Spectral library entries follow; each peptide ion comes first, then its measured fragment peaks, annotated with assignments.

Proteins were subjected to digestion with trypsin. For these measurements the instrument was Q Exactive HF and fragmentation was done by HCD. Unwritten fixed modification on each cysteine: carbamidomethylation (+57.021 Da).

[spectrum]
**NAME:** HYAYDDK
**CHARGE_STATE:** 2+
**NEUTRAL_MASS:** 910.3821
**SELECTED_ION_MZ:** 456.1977
110.072  100 (immonium H)
262.138  38 (y2)
273.134  34 (a2)
129.102  33 (y1-H2O)
301.131  33 (b2)
130.086  22 (y1-NH3)
136.075  20 (immonium Y)
147.113  9 (y1)
239.088  8
611.266  8 (y5)
774.328  8 (y6)
650.258  7 (b5)
354.156  6 (b3-H2O)
765.286  5 (b6)
245.110  5 (y2-NH3)
ID confidence: firm, 98%

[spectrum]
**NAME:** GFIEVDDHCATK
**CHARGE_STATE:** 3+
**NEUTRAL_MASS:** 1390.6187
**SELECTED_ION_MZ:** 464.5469
120.081  100 (immonium F)
177.102  77 (a2)
136.076  65
129.103  53 (y1-H2O)
147.113  37 (y1)
201.124  30
605.266  28
528.724  27 (y9-H2O²⁺)
215.139  25
534.229  22
130.087  22 (y1-NH3)
704.334  22
243.132  21
466.241  21
846.338  19 (y7)
618.319  18
110.072  17 (immonium H)
230.077  17
183.113  16
101.071  16
945.398  15 (y8)
175.119  14
361.025  13
261.156  13
143.118  12
642.370  12
360.029  12
537.731  12 (y9²⁺)
676.339  12
473.208  11 (y8²⁺)
283.144  11
455.723  11
205.097  11 (b2)
207.113  6
687.305  6
431.087  6
211.108  5
171.113  5
199.180  5
159.092  5
339.165  5
689.335  5
102.055  5 (immonium E)
731.319  5 (y6)
430.085  5
294.181  5
479.229  5 (y4)
456.322  5
173.129  4
573.243  4
278.155  4
229.117  4
765.391  4
186.124  4
329.667  4
104.053  4
223.063  4
301.114  4
798.362  4
191.085  4
519.721  4
359.029  4
197.127  4
319.197  3 (y3)
ID confidence: firm, 99%